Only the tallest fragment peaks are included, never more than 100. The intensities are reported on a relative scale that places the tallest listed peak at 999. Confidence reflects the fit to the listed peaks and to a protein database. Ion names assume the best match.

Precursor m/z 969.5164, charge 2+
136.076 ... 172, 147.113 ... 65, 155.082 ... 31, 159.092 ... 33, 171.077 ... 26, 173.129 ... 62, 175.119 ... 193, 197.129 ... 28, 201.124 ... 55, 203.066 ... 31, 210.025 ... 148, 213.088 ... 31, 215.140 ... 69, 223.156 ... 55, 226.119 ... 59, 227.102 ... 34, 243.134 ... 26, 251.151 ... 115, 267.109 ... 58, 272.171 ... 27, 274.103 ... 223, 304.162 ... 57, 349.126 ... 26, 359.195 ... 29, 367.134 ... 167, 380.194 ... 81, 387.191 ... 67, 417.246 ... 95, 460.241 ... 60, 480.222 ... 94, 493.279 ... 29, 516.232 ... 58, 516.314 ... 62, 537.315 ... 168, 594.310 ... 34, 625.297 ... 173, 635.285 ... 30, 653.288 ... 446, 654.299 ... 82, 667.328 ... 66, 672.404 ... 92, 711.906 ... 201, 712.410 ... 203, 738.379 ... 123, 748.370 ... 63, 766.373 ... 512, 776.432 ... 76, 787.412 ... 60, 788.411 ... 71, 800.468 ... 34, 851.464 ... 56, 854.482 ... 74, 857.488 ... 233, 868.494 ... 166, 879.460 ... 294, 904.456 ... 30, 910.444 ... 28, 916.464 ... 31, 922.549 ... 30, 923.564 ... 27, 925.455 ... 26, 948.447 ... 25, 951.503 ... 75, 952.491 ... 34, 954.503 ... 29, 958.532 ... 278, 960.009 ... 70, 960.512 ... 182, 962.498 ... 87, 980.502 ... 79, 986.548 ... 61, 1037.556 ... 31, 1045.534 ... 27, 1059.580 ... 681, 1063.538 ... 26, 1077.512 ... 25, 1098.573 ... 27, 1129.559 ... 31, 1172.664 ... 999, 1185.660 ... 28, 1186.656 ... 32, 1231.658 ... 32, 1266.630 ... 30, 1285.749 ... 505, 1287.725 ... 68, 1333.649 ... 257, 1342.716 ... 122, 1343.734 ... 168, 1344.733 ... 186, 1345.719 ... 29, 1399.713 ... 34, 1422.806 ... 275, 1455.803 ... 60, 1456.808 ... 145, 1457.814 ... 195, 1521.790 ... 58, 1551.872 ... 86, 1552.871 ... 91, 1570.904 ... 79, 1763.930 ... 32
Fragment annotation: 175.119 (y1), 197.129 (int LT-H2O), 203.066 (b2), 215.140 (int LT), 223.156 (int HL-CO), 243.134 (int LE), 251.151 (int HL), 267.109 (int EH), 274.103 (b3), 304.162 (y2), 359.195 (a4), 380.194 (int LEH), 387.191 (b4), 417.246 (y3), 493.279 (int LEHL), 516.232 (b5), 516.314 (y4), 625.297 (a6), 635.285 (b6-H2O), 653.288 (b6), 672.404 (y6), 711.906 (y13 2+), 712.410 (y13 2+ M+1), 738.379 (a7), 748.370 (b7-H2O), 766.373 (b7), 776.432 (y14 2+), 800.468 (y7), 851.464 (a8), 857.488 (y8), 868.494 (y16 2+), 879.460 (b8), 958.532 (y9), 960.512 (precursor-H2O 2+), 962.498 (b9-H2O), 980.502 (b9), 1059.580 (y10), 1063.538 (b10-H2O), 1172.664 (y11), 1266.630 (b12), 1285.749 (y12), 1422.806 (y13), 1521.790 (b15), 1763.930 (b17)
Plausible peptides:
1) SDALEHLLTTGQGVVLER [very high]
Precursor error: -1.8 ppm
Intensity explained: 65%
Taxon: Homo sapiens
Order taken from the database: S1-D2, G13-V14

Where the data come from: Sample species: Homo sapiens. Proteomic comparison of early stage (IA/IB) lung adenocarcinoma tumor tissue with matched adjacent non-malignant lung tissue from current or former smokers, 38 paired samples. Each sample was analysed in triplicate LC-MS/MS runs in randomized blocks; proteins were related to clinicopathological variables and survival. Fragmentation was done with HCD.